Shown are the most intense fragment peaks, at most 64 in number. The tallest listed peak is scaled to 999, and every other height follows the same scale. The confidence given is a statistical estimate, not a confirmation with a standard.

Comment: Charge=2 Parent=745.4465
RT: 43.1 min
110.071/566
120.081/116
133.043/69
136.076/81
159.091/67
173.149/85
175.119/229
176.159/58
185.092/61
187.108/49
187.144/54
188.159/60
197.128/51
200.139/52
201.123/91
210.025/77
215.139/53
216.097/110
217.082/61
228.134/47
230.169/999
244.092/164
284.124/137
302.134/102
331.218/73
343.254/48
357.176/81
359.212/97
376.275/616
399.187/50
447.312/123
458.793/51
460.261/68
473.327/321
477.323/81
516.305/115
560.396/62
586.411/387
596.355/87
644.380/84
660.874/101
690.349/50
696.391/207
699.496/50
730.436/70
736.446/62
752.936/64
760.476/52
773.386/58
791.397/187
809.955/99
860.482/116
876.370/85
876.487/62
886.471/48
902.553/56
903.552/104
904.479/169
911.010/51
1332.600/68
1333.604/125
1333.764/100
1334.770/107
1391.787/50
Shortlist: {"(+229.16)-ETETTLPIK(+229.16)": "99%"}
Elemental formula: C61[13C]8H118N12[15N]2O21; Calculated monoisotopic mass: 1488.8805 Da; Mass error: -1.4 ppm; Explained intensity: 37%; Backbone bonds with an ion: 6 of 8; Protein's organism: Mus musculus
Identified fragments: 230.169 (intact tag), 331.218 (a(1)), 359.212 (b(1)), 376.275 (y(1)), 460.261 (b(2)), 586.411 (y(3)), 690.349 (b(4)), 699.496 (y(4)), 736.446 (p-H2O^2), 773.386 (b(5)-H2O), 791.397 (b(5)), 876.487 (a(6)), 886.471 (b(6)-H2O), 904.479 (b(6))

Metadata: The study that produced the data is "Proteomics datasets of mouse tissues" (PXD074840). This sample is of Mus musculus origin. Experimental condition: strain: C57BL/6N; sex: male and female mixed in TMT set. The digestion used trypsin. The instrument was Orbitrap Exploris 240, and the fragmentation method was HCD.